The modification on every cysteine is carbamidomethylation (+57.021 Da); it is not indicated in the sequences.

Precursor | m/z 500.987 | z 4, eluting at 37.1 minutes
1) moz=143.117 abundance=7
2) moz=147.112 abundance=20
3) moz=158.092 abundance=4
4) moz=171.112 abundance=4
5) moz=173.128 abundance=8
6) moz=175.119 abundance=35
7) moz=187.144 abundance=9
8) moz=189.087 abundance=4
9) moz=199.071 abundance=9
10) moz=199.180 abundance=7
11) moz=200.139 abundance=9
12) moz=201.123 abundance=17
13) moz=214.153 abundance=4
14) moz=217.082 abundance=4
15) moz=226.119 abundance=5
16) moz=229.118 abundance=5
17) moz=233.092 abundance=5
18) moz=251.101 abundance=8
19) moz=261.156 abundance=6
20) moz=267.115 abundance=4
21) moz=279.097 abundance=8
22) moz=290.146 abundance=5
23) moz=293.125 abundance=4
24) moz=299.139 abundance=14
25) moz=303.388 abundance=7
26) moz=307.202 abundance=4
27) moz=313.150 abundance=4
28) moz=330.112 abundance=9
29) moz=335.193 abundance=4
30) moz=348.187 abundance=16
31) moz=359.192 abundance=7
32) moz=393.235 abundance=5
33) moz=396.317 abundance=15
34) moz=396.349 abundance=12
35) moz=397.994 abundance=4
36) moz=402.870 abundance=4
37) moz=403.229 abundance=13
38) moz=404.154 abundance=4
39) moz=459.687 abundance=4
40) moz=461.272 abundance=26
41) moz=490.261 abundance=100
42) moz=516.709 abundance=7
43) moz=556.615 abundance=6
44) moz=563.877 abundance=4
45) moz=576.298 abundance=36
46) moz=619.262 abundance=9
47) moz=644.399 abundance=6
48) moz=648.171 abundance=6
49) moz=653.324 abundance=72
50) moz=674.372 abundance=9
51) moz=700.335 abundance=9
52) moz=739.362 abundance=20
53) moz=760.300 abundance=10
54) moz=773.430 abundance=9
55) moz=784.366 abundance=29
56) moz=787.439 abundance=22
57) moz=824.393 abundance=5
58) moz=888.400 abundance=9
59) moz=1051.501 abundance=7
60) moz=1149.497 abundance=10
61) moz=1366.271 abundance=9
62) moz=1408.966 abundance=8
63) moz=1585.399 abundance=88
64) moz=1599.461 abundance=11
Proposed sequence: GTHGEHTESVGGIYDLSNK
Conf.: 0.90
Mods: none; Formula: C84H129N25O32; Matched intensity: 18%; Backbone bonds with an ion: 8 of 18; Measured neutral mass: 1999.919 Da; Residues the ladder does not order: G1-H6, T7-G12
Ion assignments:
147.112 → y1
261.156 → y2
348.187 → y3
459.687 → b9-H2O^2+
461.272 → y4
576.298 → y5
619.262 → b6
739.362 → y6
1149.497 → b12

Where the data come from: Material from Schistosoma mansoni was analysed. Conditions of this sample: material: esophageal fragment of adult worm; time: adult, 45 days after mouse infection. Cleavage enzyme: trypsin. Spectra were acquired on Q Exactive HF.